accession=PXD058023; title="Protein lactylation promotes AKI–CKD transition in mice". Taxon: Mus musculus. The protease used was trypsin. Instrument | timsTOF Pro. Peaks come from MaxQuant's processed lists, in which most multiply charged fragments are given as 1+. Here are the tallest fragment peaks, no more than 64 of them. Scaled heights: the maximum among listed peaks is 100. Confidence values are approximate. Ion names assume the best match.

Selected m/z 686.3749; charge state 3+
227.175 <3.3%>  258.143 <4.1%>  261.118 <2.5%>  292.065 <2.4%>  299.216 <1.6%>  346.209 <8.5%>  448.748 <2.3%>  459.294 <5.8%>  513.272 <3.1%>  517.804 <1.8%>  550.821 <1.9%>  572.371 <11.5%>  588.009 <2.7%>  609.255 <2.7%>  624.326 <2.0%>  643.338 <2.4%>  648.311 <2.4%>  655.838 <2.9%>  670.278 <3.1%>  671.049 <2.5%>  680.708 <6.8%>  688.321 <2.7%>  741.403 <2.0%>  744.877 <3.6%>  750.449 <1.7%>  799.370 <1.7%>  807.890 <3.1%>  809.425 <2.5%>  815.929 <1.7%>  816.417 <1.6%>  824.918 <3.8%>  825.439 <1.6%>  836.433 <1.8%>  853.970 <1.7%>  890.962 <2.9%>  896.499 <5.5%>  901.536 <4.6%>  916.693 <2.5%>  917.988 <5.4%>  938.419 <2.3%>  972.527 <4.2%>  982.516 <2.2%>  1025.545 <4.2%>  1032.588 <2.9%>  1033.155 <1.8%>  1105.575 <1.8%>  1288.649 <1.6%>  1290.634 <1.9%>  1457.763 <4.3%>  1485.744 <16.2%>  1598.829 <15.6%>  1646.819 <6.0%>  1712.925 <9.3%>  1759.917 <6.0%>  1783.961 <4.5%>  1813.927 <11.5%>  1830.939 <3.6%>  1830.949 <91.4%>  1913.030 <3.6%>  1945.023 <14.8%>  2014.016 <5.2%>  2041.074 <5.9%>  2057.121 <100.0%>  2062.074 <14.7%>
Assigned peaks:
y3 +AQK: 346.209
y4 +I: 459.294
y5 +L: 572.371
y7 +DK(hib): 901.536
y8 +M: 1032.588
y14: 1646.819
y15 +L: 1759.917
y16 +A: 1830.939
y17^2 +I: 972.527
b2 +II: 227.175
b9: 896.499
b9^2: 448.748
b10 +E: 1025.545
b10^2: 513.272
b13 +MDK(hib): 1485.744
b14 +L: 1598.829
y2-17: 258.143
y16-17: 1813.927
parent-17^3: 680.708
parent: 2057.121
Call: IIALGHSGFEMDK(hib)LIAQK - good
PTMs: hydroxyisobutyrylation on K13 | Chemical formula: C93H153N23O27S | Calculated monoisotopic mass: 2056.1027 Da | Precursor error: +0.1 ppm | Intensity explained: 49% | Bonds covered: 10 of 17 | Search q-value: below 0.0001 | Observed mass: 2056.103 Da